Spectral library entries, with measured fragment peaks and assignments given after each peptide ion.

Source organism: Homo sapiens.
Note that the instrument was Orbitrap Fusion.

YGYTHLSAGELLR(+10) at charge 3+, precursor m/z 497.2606
mz 120.081 abund 8
mz 127.049 abund 2
mz 135.722 abund 2
mz 136.062 abund 32
mz 136.075 abund 100 imm. Y
mz 144.666 abund 2
mz 147.044 abund 7
mz 148.076 abund 5
mz 150.066 abund 2
mz 152.056 abund 14
mz 185.127 abund 10 y1+
mz 193.097 abund 10 a2+
mz 195.087 abund 3
mz 200.140 abund 11
mz 211.119 abund 4 internal TH-CO
mz 216.089 abund 10
mz 221.091 abund 5 b2+
mz 223.156 abund 5 internal HL-CO
mz 239.114 abund 9 internal TH
mz 241.736 abund 3
mz 251.149 abund 5 internal HL
mz 256.165 abund 8
mz 317.871 abund 3
mz 339.215 abund 3
mz 352.198 abund 4 internal THL
mz 371.196 abund 3 internal AGEL
mz 411.299 abund 7 y3+
mz 431.205 abund 4
mz 444.244 abund 6
mz 459.201 abund 8 internal GYTH
mz 484.282 abund 3
mz 503.292 abund 15 y9++
mz 544.290 abund 6
mz 553.813 abund 7 y10++
mz 572.283 abund 5
mz 597.362 abund 14 y5+
mz 609.306 abund 4
mz 654.847 abund 4 y12-H2O++
mz 662.355 abund 4
mz 663.861 abund 10 y12++
mz 668.405 abund 10 y6+
mz 755.435 abund 50 y7+
mz 850.509 abund 4 y8-H2O+
mz 868.519 abund 31 y8+
mz 887.481 abund 5
mz 1005.578 abund 5 y9+
mz 1006.571 abund 5 y9+ isotope
Conf.: 0.99

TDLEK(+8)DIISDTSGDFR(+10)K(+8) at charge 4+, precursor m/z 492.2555
mz 120.081 abund 21 imm. F
mz 127.050 abund 6
mz 129.066 abund 14
mz 129.102 abund 10
mz 133.086 abund 9
mz 136.062 abund 100
mz 136.075 abund 18
mz 137.105 abund 7
mz 137.116 abund 28 y1-H2O+
mz 143.118 abund 7
mz 145.097 abund 8
mz 152.057 abund 30
mz 155.128 abund 5 y1+
mz 157.061 abund 10
mz 157.097 abund 8
mz 161.092 abund 7
mz 171.077 abund 29
mz 173.128 abund 14 internal IS-CO
mz 175.071 abund 8 internal SD-CO
mz 175.120 abund 6
mz 189.087 abund 30 a2+
mz 201.123 abund 26 internal IS
mz 203.067 abund 19 internal SD
mz 215.138 abund 12
mz 216.088 abund 22
mz 217.082 abund 27 b2+
mz 229.119 abund 12 internal DL
mz 233.127 abund 6
mz 234.655 abund 7 y3++
mz 235.145 abund 7
mz 243.133 abund 6 y6+++
mz 248.147 abund 9
mz 263.139 abund 7
mz 286.103 abund 7 internal SDT-H2O
mz 304.115 abund 10 internal SDT
mz 312.050 abund 8
mz 320.683 abund 7 y5++
mz 332.196 abund 19
mz 363.179 abund 6
mz 364.199 abund 14 y6++
mz 365.231 abund 7 internal K(+8)DI
mz 414.722 abund 30 y7++
mz 432.501 abund 6
mz 463.235 abund 7 y8-H2O++
mz 468.307 abund 60 y3+
mz 472.232 abund 9 y8++
mz 494.273 abund 15 internal DLEK(+8)
mz 504.244 abund 10
mz 506.742 abund 9 y9-H2O++
mz 515.752 abund 25 y9++
mz 591.282 abund 18
mz 607.356 abund 12
mz 640.357 abund 46 y5+
mz 641.352 abund 8 y5+ isotope
mz 692.338 abund 16 b13++
mz 709.369 abund 9 y6-H2O+
mz 710.349 abund 33 b6+
mz 722.382 abund 11
mz 727.391 abund 58 y6+
mz 823.432 abund 21 b7+
mz 828.439 abund 47 y7+
mz 894.405 abund 7
mz 943.468 abund 19 y8+
mz 1030.508 abund 29 y9+
Conf.: 0.99

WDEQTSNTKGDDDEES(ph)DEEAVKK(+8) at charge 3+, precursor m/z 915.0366
mz 129.101 abund 41
mz 130.063 abund 27
mz 132.079 abund 14
mz 136.060 abund 39
mz 137.115 abund 22 y1-H2O+
mz 152.055 abund 24
mz 155.125 abund 13 y1+
mz 159.090 abund 100 imm. W
mz 161.058 abund 17
mz 170.058 abund 24
mz 192.075 abund 21
mz 202.083 abund 11 internal SN
mz 216.085 abund 54
mz 240.094 abund 8 internal EQ-H2O
mz 252.177 abund 9
mz 258.105 abund 9 internal EQ
mz 265.208 abund 11 y2-H2O+
mz 274.184 abund 11
mz 283.218 abund 43 y2+
mz 285.083 abund 59
mz 302.110 abund 36 b2+
mz 305.049 abund 11
mz 382.285 abund 13 y3+
mz 385.075 abund 10
mz 386.131 abund 8
mz 396.114 abund 8
mz 414.124 abund 14
mz 431.150 abund 22 b3+
mz 453.321 abund 18 y4+
mz 492.062 abund 13
mz 503.740 abund 9
mz 542.181 abund 15 b4-NH3+
mz 568.266 abund 11
mz 582.359 abund 12 y5+
mz 643.236 abund 10 b5-NH3+
mz 711.399 abund 16 y6+
mz 826.425 abund 8 y7+
mz 838.117 abund 10
mz 838.366 abund 9
mz 842.362 abund 8 y15-H3PO4++
mz 865.877 abund 14
mz 866.373 abund 23
mz 871.019 abund 11
mz 876.366 abund 8
mz 876.692 abund 15
mz 882.380 abund 9 precursor-H3PO4+++
mz 890.860 abund 8
mz 893.387 abund 10
mz 895.436 abund 9 y8-H3PO4+
mz 909.348 abund 10 precursor-NH3+++
mz 993.420 abund 28 y8+
mz 1024.481 abund 11 y9-H3PO4+
mz 1035.435 abund 8
mz 1043.939 abund 26 y19-H3PO4++
mz 1090.457 abund 10 b9+
mz 1092.930 abund 11 y19++
mz 1099.450 abund 17
mz 1163.473 abund 9
mz 1163.980 abund 16
mz 1172.483 abund 15 y21-H3PO4++
mz 1212.962 abund 9 y21-NH3++
mz 1221.485 abund 12 y21++
mz 1229.994 abund 18 y22-H3PO4++
mz 1555.607 abund 11 y14-H3PO4+
Conf.: 0.98

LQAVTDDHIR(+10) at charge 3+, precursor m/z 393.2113
mz 120.080 abund 8
mz 129.101 abund 8
mz 131.117 abund 37
mz 136.061 abund 6
mz 136.074 abund 9
mz 137.115 abund 6
mz 143.117 abund 67 internal AV-CO
mz 149.022 abund 44
mz 154.096 abund 11
mz 155.081 abund 14
mz 171.112 abund 12 internal AV
mz 171.148 abund 3
mz 172.107 abund 10 internal QA-CO
mz 173.127 abund 9 internal VT-CO
mz 173.475 abund 10
mz 175.118 abund 5
mz 182.091 abund 11
mz 183.075 abund 5
mz 185.126 abund 42 y1+
mz 189.086 abund 3 internal TD-CO
mz 200.102 abund 4 internal QA
mz 201.122 abund 6 internal VT
mz 208.096 abund 14
mz 217.082 abund 5 internal TD
mz 218.137 abund 12 y3++
mz 223.154 abund 3 internal HI-CO
mz 225.099 abund 4 internal DH-CO
mz 225.122 abund 12 b2-NH3+
mz 242.149 abund 12 b2+
mz 251.148 abund 6 internal HI
mz 253.092 abund 7 internal DH
mz 266.647 abund 4 y4-H2O++
mz 275.651 abund 12 y4++
mz 282.144 abund 4
mz 298.210 abund 24 y2+
mz 324.160 abund 3 y5-H2O++
mz 332.106 abund 3 internal TDD
mz 333.164 abund 7 y5++
mz 333.661 abund 3 y5++ isotope
mz 368.119 abund 6 internal DDH
mz 374.683 abund 8 y6-H2O++
mz 383.688 abund 28 y6++
mz 388.680 abund 4
mz 417.245 abund 7
mz 433.222 abund 3 y7++
mz 435.269 abund 75 y3+
mz 441.171 abund 5
mz 469.166 abund 11 internal TDDH
mz 523.766 abund 3 y9-H2O++
mz 524.259 abund 4 y9-NH3++
mz 532.281 abund 7 y4-H2O+
mz 550.296 abund 53 y4+
mz 554.257 abund 4
mz 582.250 abund 8
mz 647.305 abund 6 y5-H2O+
mz 665.323 abund 41 y5+
mz 722.336 abund 4
mz 748.354 abund 12 y6-H2O+
mz 765.364 abund 5
mz 766.370 abund 100 y6+
mz 776.358 abund 5
mz 847.429 abund 3 y7-H2O+
mz 865.441 abund 15 y7+
mz 936.477 abund 4 y8+
Conf.: 0.99

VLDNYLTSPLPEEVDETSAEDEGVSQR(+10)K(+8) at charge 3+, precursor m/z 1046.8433
mz 120.080 abund 6
mz 136.061 abund 100
mz 136.075 abund 8 imm. Y
mz 152.057 abund 69
mz 153.041 abund 7
mz 161.059 abund 5
mz 173.497 abund 14
mz 183.149 abund 10
mz 185.165 abund 14 a2+
mz 192.077 abund 14
mz 211.143 abund 6
mz 213.160 abund 8 b2+
mz 216.088 abund 43
mz 217.089 abund 6
mz 227.103 abund 6
mz 230.077 abund 11
mz 232.083 abund 20
mz 250.118 abund 8
mz 268.129 abund 7
mz 278.114 abund 8
mz 290.054 abund 6
mz 312.050 abund 21
mz 314.065 abund 5
mz 328.186 abund 5 b3+
mz 330.061 abund 8
mz 343.162 abund 8 internal LDN
mz 356.147 abund 11 internal PEE
mz 391.199 abund 6 internal NYL
mz 393.142 abund 20 internal DNY
mz 394.092 abund 5
mz 397.207 abund 5
mz 442.226 abund 5 b4+
mz 455.216 abund 8 internal PEEV
mz 461.207 abund 4
mz 478.231 abund 6
mz 489.198 abund 5
mz 506.227 abund 13 internal LDNY
mz 536.330 abund 17 y4+
mz 560.273 abund 13 y10-NH3++
mz 570.245 abund 9 internal PEEVD
mz 577.300 abund 9 a5+
mz 588.270 abund 5 b5-NH3+
mz 589.270 abund 6
mz 605.297 abund 16 b5+
mz 692.419 abund 11 y6+
mz 699.286 abund 5 internal PEEVDE
mz 718.377 abund 5 b6+
mz 821.462 abund 15 y7+
mz 936.498 abund 9 y8+
mz 1002.967 abund 7 y18-H2O++
mz 1011.468 abund 5
mz 1011.971 abund 59 y18++
mz 1065.537 abund 11 y9+
mz 1117.041 abund 33 y20++
mz 1136.565 abund 7 y10+
mz 1160.558 abund 21 y21++
mz 1211.078 abund 13 y22++
mz 1223.598 abund 12 y11+
mz 1267.633 abund 9 y23++
mz 1268.115 abund 9 y23++ isotope
mz 1324.659 abund 8 y12+
mz 1453.689 abund 9 y13+
mz 1568.715 abund 7 y14+
mz 1569.728 abund 7 y14+ isotope
Conf.: 0.99